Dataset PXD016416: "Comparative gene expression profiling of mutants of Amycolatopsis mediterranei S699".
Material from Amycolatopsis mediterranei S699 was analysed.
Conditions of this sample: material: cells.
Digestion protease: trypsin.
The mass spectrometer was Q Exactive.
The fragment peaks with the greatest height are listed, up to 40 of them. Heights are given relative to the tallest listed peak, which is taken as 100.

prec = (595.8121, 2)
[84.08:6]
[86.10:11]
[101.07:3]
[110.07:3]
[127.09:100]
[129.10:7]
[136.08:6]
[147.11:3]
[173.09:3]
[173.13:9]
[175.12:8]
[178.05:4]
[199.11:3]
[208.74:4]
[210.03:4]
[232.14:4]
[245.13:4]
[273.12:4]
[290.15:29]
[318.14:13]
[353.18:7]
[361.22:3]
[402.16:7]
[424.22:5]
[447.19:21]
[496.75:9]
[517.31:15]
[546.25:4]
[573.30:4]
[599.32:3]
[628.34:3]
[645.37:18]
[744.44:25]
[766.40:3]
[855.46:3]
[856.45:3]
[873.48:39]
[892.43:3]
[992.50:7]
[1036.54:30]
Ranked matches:
1. (+57.02)-PYEVQGVVSR, 70%
Precursor neutral mass: 1189.610 Da
Labelled peaks: 101.07 -> imm. Q, 127.09 -> a1, 136.08 -> imm. Y, 175.12 -> y1, 245.13 -> y2-NH3, 290.15 -> a2, 318.14 -> b2, 361.22 -> y3, 447.19 -> b3, 517.31 -> y5, 546.25 -> b4, 628.34 -> y6-NH3, 645.37 -> y6, 744.44 -> y7, 855.46 -> y8-H2O, 856.45 -> y8-NH3, 873.48 -> y8, 1036.54 -> y9